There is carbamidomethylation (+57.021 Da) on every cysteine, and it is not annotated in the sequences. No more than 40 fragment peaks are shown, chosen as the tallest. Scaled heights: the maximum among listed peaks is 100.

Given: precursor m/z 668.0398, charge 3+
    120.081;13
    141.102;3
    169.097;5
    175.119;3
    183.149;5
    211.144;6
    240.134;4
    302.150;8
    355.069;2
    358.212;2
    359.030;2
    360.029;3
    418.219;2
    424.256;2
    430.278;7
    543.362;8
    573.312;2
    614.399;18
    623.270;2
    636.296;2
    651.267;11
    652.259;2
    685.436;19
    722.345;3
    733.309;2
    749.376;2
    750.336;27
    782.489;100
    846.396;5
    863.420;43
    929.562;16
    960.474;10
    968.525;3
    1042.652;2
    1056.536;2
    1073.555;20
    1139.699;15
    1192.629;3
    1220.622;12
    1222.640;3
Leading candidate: NPCAAHVLPLFPAALALAR - 99%
Modifications: only the fixed ones
Calculated monoisotopic mass: 2001.0982 Da
Error: -0.3 ppm
Matched intensity: 92%
Neutral mass: 2001.098 Da
Order not fixed by the main ion series: N1-H6, A16-A18
Identified fragments:
  120.08 Imm-F
  141.10 PA-CO internal
  169.10 PA internal
  175.12 y1
  183.15 LP-CO internal
  211.14 LP internal
  240.13 PAA internal
  358.21 PLF internal
  424.26 PAALA internal
  430.28 y4
  543.36 y5
  614.40 y6
  623.27 a6
  636.30 PCAAHV internal
  651.27 b6
  685.44 y7
  722.35 a7
  733.31 b7-NH3
  750.34 b7
  782.49 y8
  846.40 b8-NH3
  863.42 b8
  929.56 y9
  960.47 b9
  1056.54 b10-NH3
  1073.56 b10
  1139.70 y11
  1192.63 a11
  1220.62 b11

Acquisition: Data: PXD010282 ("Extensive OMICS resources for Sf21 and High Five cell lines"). Organisms in this study: Spodoptera frugiperda and Trichoplusia ni. Protein cleavage by trypsin. Charge deconvolution was applied to those fragments whose charge was readable.